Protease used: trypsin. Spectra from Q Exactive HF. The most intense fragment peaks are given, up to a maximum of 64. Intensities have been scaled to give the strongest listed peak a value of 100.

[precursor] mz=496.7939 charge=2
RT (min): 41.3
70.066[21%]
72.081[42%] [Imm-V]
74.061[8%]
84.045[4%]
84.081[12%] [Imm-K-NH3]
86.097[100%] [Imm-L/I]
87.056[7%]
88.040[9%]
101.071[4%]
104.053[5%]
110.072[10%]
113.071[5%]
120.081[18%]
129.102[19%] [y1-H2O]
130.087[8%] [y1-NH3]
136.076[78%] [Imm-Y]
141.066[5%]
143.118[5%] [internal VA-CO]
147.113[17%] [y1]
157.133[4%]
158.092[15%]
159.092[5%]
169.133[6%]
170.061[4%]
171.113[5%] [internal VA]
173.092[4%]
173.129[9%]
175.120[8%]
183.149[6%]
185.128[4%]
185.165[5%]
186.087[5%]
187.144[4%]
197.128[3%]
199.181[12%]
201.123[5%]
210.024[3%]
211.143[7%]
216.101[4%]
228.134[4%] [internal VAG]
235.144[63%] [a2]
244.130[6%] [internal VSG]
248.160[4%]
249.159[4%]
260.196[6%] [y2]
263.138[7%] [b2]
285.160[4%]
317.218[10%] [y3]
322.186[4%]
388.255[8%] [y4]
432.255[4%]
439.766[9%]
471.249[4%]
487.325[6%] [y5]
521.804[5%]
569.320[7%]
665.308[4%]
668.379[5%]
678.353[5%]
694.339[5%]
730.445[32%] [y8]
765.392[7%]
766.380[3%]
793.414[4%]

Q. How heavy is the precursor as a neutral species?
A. Neutral mass: 991.573 Da; formula: (m/z − 1.00728) × 2.

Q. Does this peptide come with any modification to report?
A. No reportable modification.

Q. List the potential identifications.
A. YVSGVVAGLK
Confidence in the match: very strong, 99%

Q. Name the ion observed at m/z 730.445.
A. m/z 730.445 is assigned as y8, that is, the last 8 residues (SGVVAGLK), charge 1+.

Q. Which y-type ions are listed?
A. y1, y2, y3, y4, y5 and y8.

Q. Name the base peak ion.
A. For m/z 86.097, the assignment is Imm-L/I: the immonium ion of leucine or isoleucine.